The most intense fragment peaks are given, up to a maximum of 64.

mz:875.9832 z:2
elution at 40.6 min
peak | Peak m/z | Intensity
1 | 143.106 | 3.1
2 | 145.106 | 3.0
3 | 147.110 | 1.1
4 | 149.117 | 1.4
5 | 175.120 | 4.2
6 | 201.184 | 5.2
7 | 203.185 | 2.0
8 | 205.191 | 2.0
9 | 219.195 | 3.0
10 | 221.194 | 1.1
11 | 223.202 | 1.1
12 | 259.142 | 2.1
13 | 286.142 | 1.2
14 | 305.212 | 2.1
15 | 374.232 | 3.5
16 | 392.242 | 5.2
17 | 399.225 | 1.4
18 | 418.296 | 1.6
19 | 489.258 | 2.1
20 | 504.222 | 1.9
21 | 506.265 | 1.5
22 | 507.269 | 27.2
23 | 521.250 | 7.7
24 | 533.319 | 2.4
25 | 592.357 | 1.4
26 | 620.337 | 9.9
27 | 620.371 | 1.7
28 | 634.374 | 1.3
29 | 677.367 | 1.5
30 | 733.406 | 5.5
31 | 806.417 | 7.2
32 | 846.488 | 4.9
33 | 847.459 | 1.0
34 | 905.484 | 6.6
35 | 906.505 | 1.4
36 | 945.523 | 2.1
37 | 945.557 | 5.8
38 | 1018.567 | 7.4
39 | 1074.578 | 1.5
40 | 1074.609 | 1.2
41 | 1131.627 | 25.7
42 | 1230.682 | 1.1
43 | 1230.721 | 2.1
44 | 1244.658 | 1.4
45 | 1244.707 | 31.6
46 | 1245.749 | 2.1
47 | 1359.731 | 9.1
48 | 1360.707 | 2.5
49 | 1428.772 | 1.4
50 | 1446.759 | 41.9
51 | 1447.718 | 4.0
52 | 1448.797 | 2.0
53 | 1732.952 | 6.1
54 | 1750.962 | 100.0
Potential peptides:
1. [+304.2054]-SDIGEVILVGGMTR (0.99)
Modifications: an iTRAQ 8-plex tag on the N-terminus
Chemical formula: C68[13C]7H131N20[15N]O24S
Calculated monoisotopic mass: 1749.9602 Da
Mass error: -4.8 ppm
Bond coverage: 9 of 13
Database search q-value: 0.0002
Protein: Stress-70 protein, mitochondrial (HSPA9, A0ABI7Z9Y6)
Protein positions: 378-391
Protein's organism: Felis catus
Measured neutral mass: 1749.952 Da
Residues the ladder does not order: L8-V9, G10-T13
Fragment assignments: 175.12 y1; 259.14 y2-17; 286.14 int. DIG; 305.21 intact tag; 392.24 b1; 399.23 int. IGEV; 489.26 b2-18; 504.22 y5-17; 507.27 b2; 521.25 y5; 592.36 a3; 677.37 b4; 733.41 y7; 806.42 b5; 846.49 y8; 905.48 b6; 945.56 y9; 1018.57 b7; 1074.61 y10; 1131.63 y11; 1230.72 b9; 1244.71 y12; 1359.73 y13; 1750.96 precursor

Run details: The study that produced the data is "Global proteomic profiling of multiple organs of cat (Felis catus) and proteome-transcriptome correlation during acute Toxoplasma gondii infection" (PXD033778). The sample material stems from Felis catus. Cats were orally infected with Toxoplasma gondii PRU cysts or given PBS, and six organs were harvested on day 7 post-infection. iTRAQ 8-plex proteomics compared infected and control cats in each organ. Sample details: time: 7 days post-infection. The peptides come from proteins digested with trypsin. The spectra were recorded on TripleTOF 5600.